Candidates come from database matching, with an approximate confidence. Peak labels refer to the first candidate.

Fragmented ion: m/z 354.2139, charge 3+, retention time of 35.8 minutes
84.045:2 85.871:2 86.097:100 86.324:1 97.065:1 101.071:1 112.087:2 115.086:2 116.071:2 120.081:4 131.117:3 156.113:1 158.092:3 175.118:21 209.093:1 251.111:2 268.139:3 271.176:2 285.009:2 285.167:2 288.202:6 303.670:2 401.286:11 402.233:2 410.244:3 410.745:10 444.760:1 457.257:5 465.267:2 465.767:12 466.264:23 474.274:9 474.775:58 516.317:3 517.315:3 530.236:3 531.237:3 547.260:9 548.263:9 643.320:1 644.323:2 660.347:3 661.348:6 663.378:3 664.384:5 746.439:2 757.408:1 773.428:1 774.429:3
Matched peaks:
175.118: y1
288.202: y2
401.286: y3
516.317: y4
663.378: y5
410.244: y6++
474.274: y7++
660.347: b5
773.428: b6
158.092: y1-NH3
271.176: y2-NH3
465.267: y7-H2O++
643.320: b5-NH3
285.167: int. QR
547.260: int. QRFD
84.045: Imm-Q-NH3
86.097: Imm-L/I
101.071: Imm-Q
112.087: Imm-R-NH3
120.081: Imm-F
Ranking:
* IQRFDILR (confidence 99%)
Chemical formula: C48H81N15O12
Share of listed intensity explained: 53%
Bonds covered: 7 of 7
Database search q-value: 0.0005
Measured neutral mass: 1059.620 Da
Residues the ladder does not order: none

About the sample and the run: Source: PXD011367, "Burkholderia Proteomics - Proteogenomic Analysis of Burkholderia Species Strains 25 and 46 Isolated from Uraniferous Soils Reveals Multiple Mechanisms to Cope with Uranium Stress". Sample: Burkholderia sp. H5.7(2011). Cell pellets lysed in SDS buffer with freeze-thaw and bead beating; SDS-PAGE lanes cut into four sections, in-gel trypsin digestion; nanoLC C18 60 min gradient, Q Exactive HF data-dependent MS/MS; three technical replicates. The sample: strain: SRS-46; genome: SAMN08567954; material: cells; treatment: untreated (no uranium); dose: 0 µM uranium; time: 1 day; medium: 4 M medium with 0.04% yeast extract. Proteins were proteolysed with trypsin.